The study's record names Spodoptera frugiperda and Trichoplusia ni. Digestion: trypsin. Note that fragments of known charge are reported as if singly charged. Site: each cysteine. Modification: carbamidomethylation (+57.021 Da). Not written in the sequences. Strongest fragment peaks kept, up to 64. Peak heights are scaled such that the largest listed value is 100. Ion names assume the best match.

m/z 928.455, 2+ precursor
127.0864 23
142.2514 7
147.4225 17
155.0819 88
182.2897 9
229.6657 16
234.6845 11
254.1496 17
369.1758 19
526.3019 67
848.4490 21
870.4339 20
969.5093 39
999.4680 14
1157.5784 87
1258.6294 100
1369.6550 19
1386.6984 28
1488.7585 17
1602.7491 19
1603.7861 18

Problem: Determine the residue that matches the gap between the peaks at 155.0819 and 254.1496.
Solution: The step is 99.0677; valine (V) has residue mass 99.0684 and matches it.

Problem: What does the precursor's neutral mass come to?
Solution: Take the m/z, subtract 1.00728, multiply what remains by 2, and you get 1854.895 Da.

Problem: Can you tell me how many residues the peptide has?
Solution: It has 17 residues.

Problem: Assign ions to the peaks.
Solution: y4 (526.3019), y7 +MNV (870.4339), y8 +V (969.5093), y10 +GM (1157.5784), y11 +T (1258.6294), y12 +Q (1386.6984), y14 +DT (1602.7491), b2 +GP (155.0819), b3 +V (254.1496), b4 +D (369.1758), y12-NH3 (1369.6550), a2 (127.0864)

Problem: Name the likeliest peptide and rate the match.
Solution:
1. GPVDTQTGMVMNVHELK (confidence 0.99)